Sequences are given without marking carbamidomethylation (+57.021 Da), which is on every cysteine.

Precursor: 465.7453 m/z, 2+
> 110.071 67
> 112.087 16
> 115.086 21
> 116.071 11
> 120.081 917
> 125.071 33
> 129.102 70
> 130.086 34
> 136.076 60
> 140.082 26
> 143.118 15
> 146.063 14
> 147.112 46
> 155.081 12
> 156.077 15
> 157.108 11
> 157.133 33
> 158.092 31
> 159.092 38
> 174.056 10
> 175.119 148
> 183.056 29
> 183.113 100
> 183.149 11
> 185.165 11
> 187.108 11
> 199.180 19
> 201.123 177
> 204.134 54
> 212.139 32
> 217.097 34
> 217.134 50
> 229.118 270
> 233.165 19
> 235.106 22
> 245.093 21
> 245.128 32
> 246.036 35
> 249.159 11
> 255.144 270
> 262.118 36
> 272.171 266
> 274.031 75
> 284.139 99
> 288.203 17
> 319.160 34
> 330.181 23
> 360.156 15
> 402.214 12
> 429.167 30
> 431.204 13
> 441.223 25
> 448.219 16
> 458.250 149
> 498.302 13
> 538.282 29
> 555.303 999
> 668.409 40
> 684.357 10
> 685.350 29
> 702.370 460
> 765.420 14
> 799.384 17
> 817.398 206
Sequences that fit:
  IDFPWPR | high, 99%
Modifications: none
Formula: C46H63N11O10
Calculated monoisotopic mass: 929.4759 Da
Precursor mass error: +0.1 ppm
Explained intensity: 78%
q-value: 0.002
Precursor neutral mass: 929.476 Da
Annotated peaks:
555.303: y4
120.081: imm. F
702.370: y5
229.118: b2
255.144: y2-NH3
272.171: y2
817.398: y6
201.123: a2
458.250: y3
175.119: y1
284.139: PW internal
217.134: FP-CO internal
159.092: imm. W
245.128: FP internal
158.092: y1-NH3
538.282: y4-NH3
685.350: y5-NH3
441.223: y3-NH3
799.384: y6-H2O
112.087: imm. R-NH3
360.156: DFP internal
431.204: FPW internal
157.108: y1-H2O

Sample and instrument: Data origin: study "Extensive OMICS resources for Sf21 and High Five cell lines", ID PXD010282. Species listed for the study: Spodoptera frugiperda and Trichoplusia ni. Recorded for this sample: strain: Sf21; material: cells; extract: tryptic peptides, high pH reversed-phase prefractionated; method: MaxQuant Andromeda peak list, HCD FTMS. Digestion enzyme: trypsin. Fragment peaks have been charge-reduced to 1+ wherever their charge could be determined.